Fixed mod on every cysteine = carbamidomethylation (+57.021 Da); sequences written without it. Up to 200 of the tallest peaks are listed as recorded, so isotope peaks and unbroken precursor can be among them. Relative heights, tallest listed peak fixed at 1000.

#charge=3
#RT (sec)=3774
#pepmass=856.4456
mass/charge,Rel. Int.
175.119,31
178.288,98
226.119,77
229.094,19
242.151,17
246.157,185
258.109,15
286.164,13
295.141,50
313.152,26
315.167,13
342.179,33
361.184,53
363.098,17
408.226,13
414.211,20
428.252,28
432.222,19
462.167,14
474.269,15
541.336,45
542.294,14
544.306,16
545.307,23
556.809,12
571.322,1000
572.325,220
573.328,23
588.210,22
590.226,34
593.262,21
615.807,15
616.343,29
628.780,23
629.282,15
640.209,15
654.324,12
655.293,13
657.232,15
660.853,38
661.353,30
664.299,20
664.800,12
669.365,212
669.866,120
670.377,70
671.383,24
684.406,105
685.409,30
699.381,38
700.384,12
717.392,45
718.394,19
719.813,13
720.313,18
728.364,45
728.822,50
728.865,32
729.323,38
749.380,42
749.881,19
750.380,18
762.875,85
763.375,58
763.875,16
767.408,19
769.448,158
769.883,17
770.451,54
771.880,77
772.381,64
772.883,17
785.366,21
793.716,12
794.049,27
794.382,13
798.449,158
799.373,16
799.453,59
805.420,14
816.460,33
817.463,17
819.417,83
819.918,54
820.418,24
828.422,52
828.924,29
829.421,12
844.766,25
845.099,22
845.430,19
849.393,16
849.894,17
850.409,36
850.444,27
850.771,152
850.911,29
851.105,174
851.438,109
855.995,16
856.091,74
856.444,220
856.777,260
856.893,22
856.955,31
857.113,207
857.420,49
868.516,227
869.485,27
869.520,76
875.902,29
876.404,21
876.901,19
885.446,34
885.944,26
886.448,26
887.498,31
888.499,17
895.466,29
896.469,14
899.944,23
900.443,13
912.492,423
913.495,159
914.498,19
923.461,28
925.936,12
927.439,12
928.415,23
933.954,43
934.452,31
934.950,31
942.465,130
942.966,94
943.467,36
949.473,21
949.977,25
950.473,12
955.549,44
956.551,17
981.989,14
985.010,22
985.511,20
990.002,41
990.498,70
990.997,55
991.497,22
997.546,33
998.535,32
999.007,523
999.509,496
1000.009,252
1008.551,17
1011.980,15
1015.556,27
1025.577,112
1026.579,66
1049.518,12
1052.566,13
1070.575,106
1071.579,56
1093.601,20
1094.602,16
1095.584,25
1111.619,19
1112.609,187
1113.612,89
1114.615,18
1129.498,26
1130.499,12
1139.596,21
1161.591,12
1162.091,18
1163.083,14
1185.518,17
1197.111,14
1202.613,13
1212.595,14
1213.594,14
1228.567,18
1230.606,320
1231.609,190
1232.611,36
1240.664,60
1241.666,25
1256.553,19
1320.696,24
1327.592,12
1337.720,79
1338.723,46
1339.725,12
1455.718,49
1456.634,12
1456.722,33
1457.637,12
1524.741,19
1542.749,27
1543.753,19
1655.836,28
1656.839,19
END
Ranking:
#1 KGEILEVVSDCPQSINNIPLDAR | confident, 99%
Modified residues: only the fixed ones
Error: +3.5 ppm
Explained intensity: 84%
Residues whose order the peaks leave open: K1-E3
Peak annotations:
  175.119 y1
  226.119 int PQ
  229.094 int NN
  246.157 y2
  286.164 y5++
  295.141 int PQS-H2O
  313.152 int PQS
  315.167 b3
  342.179 int INN
  361.184 y3
  363.098 int SDC
  428.252 b4
  462.167 int VSDC
  474.269 y4
  541.336 b5
  556.809 y10++
  571.322 y5
  572.325 y5 isotope
  573.328 y5 2nd isotope
  615.807 b11++
  654.324 int PQSINN
  660.853 y12-NH3++
  661.353 y12-NH3++ isotope
  669.365 y12++
  669.866 y12++ isotope
  670.377 b6
  671.383 b6 isotope
  684.406 y6
  685.409 y6 isotope
  728.364 b13++
  728.865 b13++ isotope
  749.380 y13++
  749.881 y13++ isotope
  750.380 y13++ 2nd isotope
  762.875 b14-H2O++
  763.375 b14-H2O++ isotope
  763.875 b14-H2O++ 2nd isotope
  769.448 b7
  770.451 b7 isotope
  771.880 b14++
  772.381 b14++ isotope
  772.883 b14++ 2nd isotope
  798.449 y7
  799.453 y7 isotope
  819.417 b15-H2O++
  819.918 b15-H2O++ isotope
  820.418 b15-H2O++ 2nd isotope
  828.422 b15++
  828.924 b15++ isotope
  829.421 b15++ 2nd isotope
  850.409 y15++
  850.444 p-H2O+++
  850.771 p-NH3+++
  850.911 y15++ isotope
  851.105 p-NH3+++ isotope
  851.438 p-NH3+++ 2nd isotope
  856.444 p+++
  856.777 p+++ isotope
  857.113 p+++ 2nd isotope
  868.516 b8
  869.520 b8 isotope
  885.446 b16++
  885.944 b16++ isotope
  886.448 b16++ 2nd isotope
  895.466 y8-NH3
  896.469 y8-NH3 isotope
  899.944 y16++
  900.443 y16++ isotope
  912.492 y8
  913.495 y8 isotope
  914.498 y8 2nd isotope
  933.954 b17-NH3++
  934.452 b17-NH3++ isotope
  934.950 b17-NH3++ 2nd isotope
  942.465 b17++
  942.966 b17++ isotope
  943.467 b17++ 2nd isotope
  949.473 y17++
  949.977 y17++ isotope
  950.473 y17++ 2nd isotope
  955.549 b9
  956.551 b9 isotope
  990.002 b18-H2O++
  990.498 b18-NH3++
  990.997 b18-NH3++ isotope
  991.497 b18-NH3++ 2nd isotope
  999.007 b18++
  999.509 b18++ isotope
  1000.009 b18++ 2nd isotope
  1008.551 y9-NH3
  1025.577 y9
  1026.579 y9 isotope
  1052.566 b10-H2O
  1070.575 b10
  1071.579 b10 isotope
  1095.584 y10-NH3
  1112.609 y10
  1113.612 y10 isotope
  1114.615 y10 2nd isotope
  1161.591 b21++
  1162.091 b21++ isotope
  1197.111 b22++
  1202.613 a11
  1212.595 b11-H2O
  1213.594 b11-H2O isotope
  1230.606 b11
  1231.609 b11 isotope
  1232.611 b11 2nd isotope
  1240.664 y11
  1241.666 y11 isotope
  1320.696 y12-NH3
  1337.720 y12
  1338.723 y12 isotope
  1339.725 y12 2nd isotope
  1455.718 b13
  1456.722 b13 isotope
  1524.741 b14-H2O
  1542.749 b14
  1543.753 b14 isotope
  1655.836 b15
  1656.839 b15 isotope

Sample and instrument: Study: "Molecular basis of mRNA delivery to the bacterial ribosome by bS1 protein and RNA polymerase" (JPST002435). In terms of species, the sample is from Escherichia coli. Recorded for this sample: fraction: peptide SEC fraction 8. Digestion enzyme: trypsin. Data were collected with HCD fragmentation on Orbitrap Fusion Lumos.